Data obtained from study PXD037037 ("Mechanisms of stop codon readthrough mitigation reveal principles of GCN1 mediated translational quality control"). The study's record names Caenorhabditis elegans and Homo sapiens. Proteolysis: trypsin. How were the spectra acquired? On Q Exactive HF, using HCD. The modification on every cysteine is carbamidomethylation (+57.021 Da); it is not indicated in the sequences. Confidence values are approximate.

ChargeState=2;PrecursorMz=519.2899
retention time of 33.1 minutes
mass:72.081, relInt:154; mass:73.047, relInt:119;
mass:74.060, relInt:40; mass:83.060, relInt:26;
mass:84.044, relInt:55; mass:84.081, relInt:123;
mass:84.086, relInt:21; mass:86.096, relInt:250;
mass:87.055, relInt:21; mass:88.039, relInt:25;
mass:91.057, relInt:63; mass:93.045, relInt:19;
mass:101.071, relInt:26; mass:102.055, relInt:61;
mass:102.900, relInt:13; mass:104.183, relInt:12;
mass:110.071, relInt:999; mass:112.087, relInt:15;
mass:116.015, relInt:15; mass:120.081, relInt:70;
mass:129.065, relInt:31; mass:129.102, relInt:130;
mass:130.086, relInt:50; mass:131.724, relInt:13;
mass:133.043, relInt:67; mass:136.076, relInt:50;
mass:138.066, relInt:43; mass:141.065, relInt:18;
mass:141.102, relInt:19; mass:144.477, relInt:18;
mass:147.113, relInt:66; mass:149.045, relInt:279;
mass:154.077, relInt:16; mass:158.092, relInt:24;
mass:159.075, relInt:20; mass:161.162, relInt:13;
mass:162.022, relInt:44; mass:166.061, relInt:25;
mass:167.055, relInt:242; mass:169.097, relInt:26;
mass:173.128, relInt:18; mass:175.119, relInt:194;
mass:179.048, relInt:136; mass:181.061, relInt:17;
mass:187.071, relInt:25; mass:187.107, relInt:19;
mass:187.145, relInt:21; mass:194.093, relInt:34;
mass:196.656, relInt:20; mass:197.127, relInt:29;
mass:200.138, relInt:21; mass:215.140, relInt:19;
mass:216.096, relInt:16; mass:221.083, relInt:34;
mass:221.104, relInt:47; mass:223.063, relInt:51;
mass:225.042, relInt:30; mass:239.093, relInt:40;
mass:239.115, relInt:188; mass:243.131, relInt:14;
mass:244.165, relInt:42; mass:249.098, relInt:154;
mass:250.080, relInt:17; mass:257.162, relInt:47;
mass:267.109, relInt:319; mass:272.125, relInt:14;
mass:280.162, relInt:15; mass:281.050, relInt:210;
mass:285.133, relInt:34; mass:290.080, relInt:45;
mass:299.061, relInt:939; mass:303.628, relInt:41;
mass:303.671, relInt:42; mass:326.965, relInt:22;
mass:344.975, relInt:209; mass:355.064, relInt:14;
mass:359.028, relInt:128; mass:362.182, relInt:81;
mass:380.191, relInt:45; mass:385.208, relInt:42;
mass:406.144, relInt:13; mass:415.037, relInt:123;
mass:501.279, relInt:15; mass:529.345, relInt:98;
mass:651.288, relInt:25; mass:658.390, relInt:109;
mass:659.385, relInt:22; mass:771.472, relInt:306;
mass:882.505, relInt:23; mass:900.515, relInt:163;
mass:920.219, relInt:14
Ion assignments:
175.119	y1+
529.345	y5+
658.390	y6+
771.472	y7+
900.515	y8+
267.109	b2+
380.191	b3+
158.092	y1-NH3+
257.162	y2-NH3+
882.505	y8-H2O+
249.098	b2-H2O+
362.182	b3-H2O+
239.115	a2+
215.140	int. EI-CO
243.131	int. EI
272.125	int. EAA
385.208	int. IEAA
72.081	immonium V
84.044	immonium E-H2O
86.096	immonium L/I
102.055	immonium E
110.071	immonium H
112.087	immonium R-NH3
Match: HEIEAAIVR
Probability: 99%
Calculated monoisotopic mass: 1036.5665 Da; Precursor error: -1.2 ppm; Matched intensity: 44%; Bond coverage: 5 of 8; Neutral mass: 1036.565 Da; Order not fixed by the main ion series: A5-V8